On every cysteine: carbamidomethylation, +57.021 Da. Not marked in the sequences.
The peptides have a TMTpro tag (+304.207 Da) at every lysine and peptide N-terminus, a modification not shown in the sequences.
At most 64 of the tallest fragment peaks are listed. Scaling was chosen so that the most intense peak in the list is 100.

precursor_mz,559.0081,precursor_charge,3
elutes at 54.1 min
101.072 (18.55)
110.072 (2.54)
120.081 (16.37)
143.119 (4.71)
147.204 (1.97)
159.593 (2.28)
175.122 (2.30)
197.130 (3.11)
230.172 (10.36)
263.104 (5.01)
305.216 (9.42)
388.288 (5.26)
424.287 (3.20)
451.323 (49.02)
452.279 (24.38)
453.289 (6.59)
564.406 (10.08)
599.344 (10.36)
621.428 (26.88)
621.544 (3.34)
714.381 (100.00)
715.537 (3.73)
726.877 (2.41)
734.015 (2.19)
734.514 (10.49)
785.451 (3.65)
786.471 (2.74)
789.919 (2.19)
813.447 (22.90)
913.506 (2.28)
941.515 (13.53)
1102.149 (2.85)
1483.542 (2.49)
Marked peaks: 451.323 -> y1 +K; 564.406 -> y2 +I; 621.428 -> y3 +G; 734.514 -> y4 +L; 452.279 -> b1 +F; 599.344 -> b2 +F; 714.381 -> b3 +D; 813.447 -> b4 +V; 941.515 -> b5 +Q; 424.287 -> a1; 785.451 -> a4; 263.104 -> FD internal; 101.072 -> Imm-Q; 120.081 -> Imm-F; 305.216 -> intact tag
Sequence: FFDVQLGIK - 99%
PTMs: only the fixed ones; Chemical formula: C68[13C]14H129N13[15N]4O19; Theoretical neutral mass: 1674.0002 Da; Mass error: +1.4 ppm; Intensity explained: 84%; Bonds covered: 8 of 8; Measured neutral mass: 1674.002 Da; Order not fixed by the main ion series: none

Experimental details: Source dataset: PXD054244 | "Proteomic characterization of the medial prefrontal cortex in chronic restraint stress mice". The analysed material came from Mus musculus. Sample conditions: material: medial prefrontal cortex. Protease: trypsin. Analysis was carried out on Orbitrap Fusion Lumos.